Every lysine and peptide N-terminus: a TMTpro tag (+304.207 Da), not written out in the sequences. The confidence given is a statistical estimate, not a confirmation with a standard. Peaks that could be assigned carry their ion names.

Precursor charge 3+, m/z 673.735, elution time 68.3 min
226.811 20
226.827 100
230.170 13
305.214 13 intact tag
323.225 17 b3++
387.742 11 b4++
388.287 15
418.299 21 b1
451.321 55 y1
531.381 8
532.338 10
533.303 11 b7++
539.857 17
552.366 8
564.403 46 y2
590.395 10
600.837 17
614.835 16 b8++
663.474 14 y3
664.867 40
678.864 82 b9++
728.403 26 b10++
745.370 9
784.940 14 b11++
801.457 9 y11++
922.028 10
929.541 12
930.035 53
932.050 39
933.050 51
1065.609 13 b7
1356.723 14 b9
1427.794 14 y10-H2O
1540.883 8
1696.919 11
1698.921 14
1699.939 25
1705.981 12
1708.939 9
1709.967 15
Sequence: LRAEGFSYQVIK
Conf.: high
Next best: nothing close
Monoisotopic mass: 2018.1810 Da
Measured neutral mass: 2018.183 Da
Stretches of unproven order: R2-A3, G5-S7

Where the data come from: Species of origin: Bdellovibrio bacteriovorus HD100. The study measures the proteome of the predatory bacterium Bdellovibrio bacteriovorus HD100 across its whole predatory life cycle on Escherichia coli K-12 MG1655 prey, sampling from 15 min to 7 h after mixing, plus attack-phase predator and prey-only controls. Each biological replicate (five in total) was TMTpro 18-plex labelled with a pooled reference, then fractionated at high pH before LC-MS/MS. Cell pellets boiled in SDS/DTT, SP3 cleanup, trypsin digestion, TMTpro 18-plex labelling with pooled reference, high-pH reversed-phase prefractionation into 9 pools, nano-LC C18 DDA on Orbitrap with HCD. Sample details: strain: HD100 and K-12 MG1655; material: cell pellet; genotype: wild type; medium: Ca/HEPES buffer. Protease: trypsin. The instrument used was Orbitrap Fusion Lumos.